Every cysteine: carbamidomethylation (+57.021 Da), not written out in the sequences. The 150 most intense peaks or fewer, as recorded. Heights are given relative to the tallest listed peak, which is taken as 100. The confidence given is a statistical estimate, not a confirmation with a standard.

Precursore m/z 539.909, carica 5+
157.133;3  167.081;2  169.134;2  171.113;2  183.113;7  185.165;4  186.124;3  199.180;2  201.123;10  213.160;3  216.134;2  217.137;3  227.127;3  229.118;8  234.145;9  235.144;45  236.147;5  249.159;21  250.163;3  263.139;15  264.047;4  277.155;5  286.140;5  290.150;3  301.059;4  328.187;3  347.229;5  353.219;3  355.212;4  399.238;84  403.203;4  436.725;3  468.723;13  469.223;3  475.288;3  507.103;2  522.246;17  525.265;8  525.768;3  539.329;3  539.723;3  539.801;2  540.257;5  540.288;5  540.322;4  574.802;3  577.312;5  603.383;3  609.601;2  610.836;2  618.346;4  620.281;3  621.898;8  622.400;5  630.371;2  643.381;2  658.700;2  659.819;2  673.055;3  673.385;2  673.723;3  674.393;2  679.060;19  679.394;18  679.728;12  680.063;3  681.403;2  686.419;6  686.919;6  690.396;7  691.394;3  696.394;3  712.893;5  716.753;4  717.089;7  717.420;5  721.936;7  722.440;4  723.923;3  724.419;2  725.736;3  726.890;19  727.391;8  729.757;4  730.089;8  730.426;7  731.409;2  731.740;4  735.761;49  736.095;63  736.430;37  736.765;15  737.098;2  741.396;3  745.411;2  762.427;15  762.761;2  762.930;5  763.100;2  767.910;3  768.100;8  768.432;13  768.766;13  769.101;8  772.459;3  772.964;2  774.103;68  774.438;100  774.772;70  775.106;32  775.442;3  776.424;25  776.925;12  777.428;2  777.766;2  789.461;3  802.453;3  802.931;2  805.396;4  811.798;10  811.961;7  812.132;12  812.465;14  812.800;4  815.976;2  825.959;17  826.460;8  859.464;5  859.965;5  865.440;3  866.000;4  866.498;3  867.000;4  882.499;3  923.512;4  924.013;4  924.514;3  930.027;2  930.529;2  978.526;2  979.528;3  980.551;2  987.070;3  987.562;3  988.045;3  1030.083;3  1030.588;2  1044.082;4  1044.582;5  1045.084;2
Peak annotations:
216.134: y2-H2O+
234.145: y2+
235.144: a2+
236.147: a2+ 13C
263.139: b2+
286.140: LDG internal
347.229: y3+
475.288: y4+
603.383: y5+
621.898: y11++
622.400: y11++ 13C
679.060: y18+++
679.394: y18+++ 13C
679.728: y18+++ 13C2
680.063: y18+++ 13C3
686.419: y12++
686.919: y12++ 13C
716.753: y19+++
717.089: y19+++ 13C
717.420: y19+++ 13C2
721.936: y13++
722.440: y13++ 13C
735.761: y20+++
736.095: y20+++ 13C
736.430: y20+++ 13C2
736.765: y20+++ 13C3
772.459: y14++
772.964: y14++ 13C
774.103: y21+++
774.438: y21+++ 13C
774.772: y21+++ 13C2
775.106: y21+++ 13C3
811.798: y22+++
812.132: y22+++ 13C
812.465: y22+++ 13C2
812.800: y22+++ 13C3
815.976: y15++
Candidate: VYLDGLFRTSTAESARVILKQLSK [0.99]
Molecular formula: C121H203N33O36; Bonds covered: 14 of 23; Observed mass: 2694.509 Da

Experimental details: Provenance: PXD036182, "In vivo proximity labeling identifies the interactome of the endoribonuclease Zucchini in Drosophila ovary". The biological material was derived from Drosophila melanogaster. The sample: material: ovary; genotype: transgenic Zucchini-TurboID; treatment: bait: Zucchini-TurboID; extract: streptavidin-enriched biotinylated peptides. The proteins underwent trypsin digestion. Mass spectrometer: Orbitrap Eclipse. Fragmentation method: HCD.